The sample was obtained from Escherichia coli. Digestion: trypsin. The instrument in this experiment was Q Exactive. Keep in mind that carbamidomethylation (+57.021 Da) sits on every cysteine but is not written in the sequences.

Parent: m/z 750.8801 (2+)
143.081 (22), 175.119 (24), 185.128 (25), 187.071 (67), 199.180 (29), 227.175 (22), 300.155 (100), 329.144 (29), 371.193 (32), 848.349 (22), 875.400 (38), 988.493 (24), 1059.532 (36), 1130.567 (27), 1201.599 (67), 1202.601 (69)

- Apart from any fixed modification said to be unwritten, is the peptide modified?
  Yes, record deamidation on N11.

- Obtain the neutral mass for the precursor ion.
  From (m/z − 1.00728) × 2 we get 1499.746 Da.

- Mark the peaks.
  300.155 [b3+] | 1202.601 [y11+ M+1] | 1201.599 [y11+] | 187.071 [b2+] | 875.400 [y7+] | 1059.532 [y9+] | 371.193 [b4+] | 1130.567 [y10+] | 185.128 [AI internal] | 988.493 [y8+] | 175.119 [y1+] | 143.081 [AA internal]

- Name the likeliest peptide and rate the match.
  DAIAAAIDVLN[+0.9840]EER, 0.90